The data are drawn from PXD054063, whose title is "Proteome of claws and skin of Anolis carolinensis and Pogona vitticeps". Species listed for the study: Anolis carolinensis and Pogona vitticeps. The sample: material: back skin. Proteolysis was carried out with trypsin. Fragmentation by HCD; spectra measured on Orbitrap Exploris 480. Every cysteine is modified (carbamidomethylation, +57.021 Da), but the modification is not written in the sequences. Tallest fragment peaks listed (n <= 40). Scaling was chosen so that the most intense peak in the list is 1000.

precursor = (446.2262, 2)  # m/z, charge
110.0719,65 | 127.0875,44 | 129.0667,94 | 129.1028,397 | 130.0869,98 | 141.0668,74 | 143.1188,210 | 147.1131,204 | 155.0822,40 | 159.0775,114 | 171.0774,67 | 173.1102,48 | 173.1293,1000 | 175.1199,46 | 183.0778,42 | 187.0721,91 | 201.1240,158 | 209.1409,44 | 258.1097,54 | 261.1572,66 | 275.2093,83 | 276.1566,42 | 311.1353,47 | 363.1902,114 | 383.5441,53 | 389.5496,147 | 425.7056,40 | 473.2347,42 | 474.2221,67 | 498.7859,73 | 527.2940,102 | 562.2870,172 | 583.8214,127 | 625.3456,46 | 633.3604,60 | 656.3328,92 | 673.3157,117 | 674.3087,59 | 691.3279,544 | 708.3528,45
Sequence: SLEAQSEK
Confidence in the match: very strong
Close rivals: none found
Mods: none; Theoretical neutral mass: 890.4345 Da; Error: +3.7 ppm; Share of listed intensity explained: 60%; Cleavages seen: 5 of 7; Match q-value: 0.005; Protein: Tropomyosin alpha-4 chain isoform X2 (TPM4, A0A6J0SJV9); Residues: 206-213; Organism: Pogona vitticeps; Precursor neutral mass: 890.438 Da; Stretches of unproven order: S1-L2, A4-Q5
Peaks accounted for:
y1-H2O 129.1028
y1-NH3 130.0869
y1 147.1131
a2 173.1293
b2 201.1240
y2 276.1566
y3 363.1902
y4-H2O 473.2347
y4-NH3 474.2221
y5 562.2870
y6-H2O 673.3157
y6-NH3 674.3087
y6 691.3279